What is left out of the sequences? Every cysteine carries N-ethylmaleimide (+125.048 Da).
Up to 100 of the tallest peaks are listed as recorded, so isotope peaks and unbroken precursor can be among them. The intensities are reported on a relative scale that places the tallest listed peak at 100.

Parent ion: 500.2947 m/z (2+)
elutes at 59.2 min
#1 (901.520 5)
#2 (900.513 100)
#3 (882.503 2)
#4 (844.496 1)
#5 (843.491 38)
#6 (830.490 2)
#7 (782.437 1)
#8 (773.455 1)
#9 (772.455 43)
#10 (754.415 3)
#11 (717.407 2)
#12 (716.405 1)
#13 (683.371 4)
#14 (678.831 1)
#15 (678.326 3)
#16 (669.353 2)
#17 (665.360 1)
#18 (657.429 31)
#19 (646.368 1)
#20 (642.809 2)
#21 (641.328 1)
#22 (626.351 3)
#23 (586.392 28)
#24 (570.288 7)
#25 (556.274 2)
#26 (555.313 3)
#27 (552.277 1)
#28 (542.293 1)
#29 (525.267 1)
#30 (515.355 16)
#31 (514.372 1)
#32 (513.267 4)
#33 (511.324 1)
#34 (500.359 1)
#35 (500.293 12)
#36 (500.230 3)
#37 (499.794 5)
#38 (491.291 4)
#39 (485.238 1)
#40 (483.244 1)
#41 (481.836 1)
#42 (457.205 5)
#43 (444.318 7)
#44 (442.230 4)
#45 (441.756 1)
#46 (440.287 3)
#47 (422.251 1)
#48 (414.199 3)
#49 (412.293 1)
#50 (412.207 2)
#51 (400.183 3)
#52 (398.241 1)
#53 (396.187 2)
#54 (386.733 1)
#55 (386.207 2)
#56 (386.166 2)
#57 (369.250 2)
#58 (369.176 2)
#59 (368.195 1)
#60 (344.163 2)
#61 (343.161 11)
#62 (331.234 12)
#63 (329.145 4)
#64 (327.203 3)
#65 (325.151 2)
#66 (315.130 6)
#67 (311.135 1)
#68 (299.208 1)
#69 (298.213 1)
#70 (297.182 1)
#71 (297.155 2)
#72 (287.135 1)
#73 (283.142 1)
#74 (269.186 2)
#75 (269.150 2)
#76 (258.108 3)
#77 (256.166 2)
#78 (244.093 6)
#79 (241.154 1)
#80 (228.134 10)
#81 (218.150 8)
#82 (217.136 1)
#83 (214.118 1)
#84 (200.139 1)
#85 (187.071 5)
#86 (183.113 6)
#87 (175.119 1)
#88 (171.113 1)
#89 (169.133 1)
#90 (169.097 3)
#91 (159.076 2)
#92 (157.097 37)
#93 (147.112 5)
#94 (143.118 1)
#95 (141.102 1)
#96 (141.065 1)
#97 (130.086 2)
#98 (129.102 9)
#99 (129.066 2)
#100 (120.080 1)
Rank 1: VGADAAAILAK - secure, 99%
Modified residues: none | Theoretical neutral mass: 998.5760 Da | Precursor mass error: -1.2 ppm | Measured neutral mass: 998.575 Da | Specificity: one end was not made by the enzyme | Stretches of unproven order: none
Peak identities: 129.07 [int. GA], 129.10 [a2], 130.09 [y1-17], 147.11 [y1], 157.10 [b2], 159.08 [int. AD-28], 187.07 [int. AD], 200.14 [a3], 214.12 [int. AAA], 218.15 [y2], 228.13 [b3], 244.09 [int. GAD], 256.17 [int. AAI], 258.11 [int. ADA], 298.21 [int. AIL], 315.13 [int. GADA], 325.15 [b4-18], 327.20 [int. AAAI], 329.15 [int. ADAA], 331.23 [y3], 343.16 [b4], 344.16 [b4 13C], 369.25 [int. AAIL], 386.73 [y8^2], 396.19 [b5-18], 414.20 [b5], 422.25 [y9^2], 441.76 [y10-18^2], 444.32 [y4], 485.24 [b6], 491.29 [precursor-18^2], 500.29 [precursor^2], 515.36 [y5], 556.27 [b7], 586.39 [y6], 657.43 [y7], 669.35 [b8], 772.46 [y8], 773.46 [y8 13C], 782.44 [b9], 843.49 [y9], 844.50 [y9 13C], 882.50 [y10-18], 900.51 [y10], 901.52 [y10 13C]

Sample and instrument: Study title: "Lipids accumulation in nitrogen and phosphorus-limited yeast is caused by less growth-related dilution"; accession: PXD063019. Species listed for the study: Yarrowia lipolytica and Rhodotorula toruloides. Sample conditions: strain: IFO0880; material: cells; method: label-free data-dependent acquisition, Orbitrap Fusion Lumos. Enzymatic digestion was performed using trypsin. The data were collected using HCD fragmentation.